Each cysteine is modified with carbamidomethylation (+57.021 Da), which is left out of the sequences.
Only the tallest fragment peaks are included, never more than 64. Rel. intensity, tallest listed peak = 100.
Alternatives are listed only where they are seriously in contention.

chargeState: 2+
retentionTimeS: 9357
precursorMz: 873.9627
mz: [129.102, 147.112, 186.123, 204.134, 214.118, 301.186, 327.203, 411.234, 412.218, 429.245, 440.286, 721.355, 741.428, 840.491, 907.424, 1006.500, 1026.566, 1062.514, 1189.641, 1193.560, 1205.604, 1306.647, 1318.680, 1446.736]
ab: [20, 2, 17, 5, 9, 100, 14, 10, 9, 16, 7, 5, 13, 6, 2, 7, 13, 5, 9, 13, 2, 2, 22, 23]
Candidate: GKGSVEYWVAQIQPGK
Estimated probability: 0.99
Modified residues: none; Molecular formula: C80H123N21O23; Share of listed intensity explained: 85%; Backbone bonds with an ion: 11 of 15; Source protein: Large ribosomal subunit protein uL16 (rplP, Q88QM8); Location: 86-101; Measured neutral mass: 1745.911 Da
Interpreted peaks: y1-18 at 129.102 | y1 at 147.112 | b2 at 186.123 | y2 at 204.134 | y3 at 301.186 | b5-18 at 411.234 | b5-17 at 412.218 | b5 at 429.245 | b7 at 721.355 | y7 at 741.428 | y8 at 840.491 | b8 at 907.424 | b9 at 1006.500 | y9 at 1026.566 | y10 at 1189.641 | b11 at 1205.604 | b12 at 1318.680 | b13 at 1446.736

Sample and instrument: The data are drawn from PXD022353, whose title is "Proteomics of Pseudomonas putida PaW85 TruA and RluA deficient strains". Sample source (organism): Pseudomonas putida KT2440. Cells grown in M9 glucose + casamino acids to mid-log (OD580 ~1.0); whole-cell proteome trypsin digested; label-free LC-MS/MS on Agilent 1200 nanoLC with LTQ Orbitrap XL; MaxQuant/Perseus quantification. Recorded for this sample: strain: PaW85 (KT2440 isogenic); material: whole cells; genotype: rluA deletion; medium: M9 glucose + casamino acids; time: mid-log phase. The protein sample was treated with trypsin for digestion. Spectra from LTQ Orbitrap XL.